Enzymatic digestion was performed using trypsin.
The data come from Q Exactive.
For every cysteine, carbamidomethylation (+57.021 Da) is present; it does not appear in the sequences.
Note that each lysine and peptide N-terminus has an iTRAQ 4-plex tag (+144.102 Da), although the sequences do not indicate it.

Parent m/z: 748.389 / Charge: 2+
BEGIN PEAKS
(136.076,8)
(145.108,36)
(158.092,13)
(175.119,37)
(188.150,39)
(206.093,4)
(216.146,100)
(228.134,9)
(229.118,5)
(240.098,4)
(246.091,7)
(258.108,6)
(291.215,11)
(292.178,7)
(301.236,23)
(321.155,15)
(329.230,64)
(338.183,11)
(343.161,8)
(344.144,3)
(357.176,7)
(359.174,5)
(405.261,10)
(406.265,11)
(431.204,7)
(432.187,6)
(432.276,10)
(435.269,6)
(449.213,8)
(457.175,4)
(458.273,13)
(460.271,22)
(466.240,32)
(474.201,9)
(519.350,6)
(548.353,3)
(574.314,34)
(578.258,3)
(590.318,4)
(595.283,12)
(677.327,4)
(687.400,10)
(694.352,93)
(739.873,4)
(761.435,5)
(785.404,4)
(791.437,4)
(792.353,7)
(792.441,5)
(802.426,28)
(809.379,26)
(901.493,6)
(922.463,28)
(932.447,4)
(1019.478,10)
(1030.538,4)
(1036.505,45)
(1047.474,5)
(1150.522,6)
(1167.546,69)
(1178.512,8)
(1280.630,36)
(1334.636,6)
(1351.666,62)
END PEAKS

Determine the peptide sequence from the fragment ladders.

In neutral form, the 2+ precursor at m/z 748.389 has a mass of 1494.763 Da.

From the C-terminus, the y series, with water plus one proton (19.018) as its origin:
y1 175.119: +156.101 = R
y2 338.183: +163.064 = Y
y3 466.240: +128.057 = Q
y4 595.283: +129.043 = E
y5 694.352: +99.069 = V
y6 809.379: +115.027 = D
y7 922.463: +113.084 = L/I
y8 1036.505: +114.042 = N
y9 1167.546: +131.041 = M
y10 1280.630: +113.084 = L/I
Spacing between the final y ion and MH+: 215.14 = A with the terminal +144.10

Reading from the N-terminal end, the b series starts at a proton (1.007):
b1 216.146: +215.139 = A with the terminal +144.10
b2 329.230: +113.084 = L/I
b3 460.271: +131.041 = M
b4 574.314: +114.043 = N
b5 687.400: +113.086 = L/I
b6 802.426: +115.026 = D
b7 901.493: +99.067 = V
b8 1030.538: +129.045 = E
From the last b ion to the whole peptide (MH+ - H2O): 447.22 = residues left unassigned

The spectrum is assigned to AIMNLDVEQYR, calculated mass 1494.762 Da. Telling L from I takes more than these masses.

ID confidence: 99%
Ion assignments: y1 = 175.119 | y2 = 338.183 | y3 = 466.240 | y4 = 595.283 | y5 = 694.352 | y6 = 809.379 | y7 = 922.463 | y8 = 1036.505 | y9 = 1167.546 | y10 = 1280.630 | b1 = 216.146 | b2 = 329.230 | b3 = 460.271 | b4 = 574.314 | b5 = 687.400 | b6 = 802.426 | b7 = 901.493 | b8 = 1030.538 | y1-NH3 = 158.092 | y2-NH3 = 321.155 | y3-NH3 = 449.213 | y4-NH3 = 578.258 | y5-NH3 = 677.327 | y6-NH3 = 792.353 | y8-NH3 = 1019.478 | y9-NH3 = 1150.522 | b6-NH3 = 785.404 | a1 = 188.150 | a2 = 301.236 | a3 = 432.276 | parent-NH3++ = 739.873 | int(NL) = 228.134 | int(LD) = 229.118 | int(EQ-H2O) = 240.098 | int(MN) = 246.091 | int(EQ) = 258.108 | int(NLD) = 343.161 | int(DVE) = 344.144 | int(VEQ) = 357.176 | int(IMN) = 359.174 | int(MNLD) = 474.201 | Y immonium = 136.076 | cleaved tag = 145.108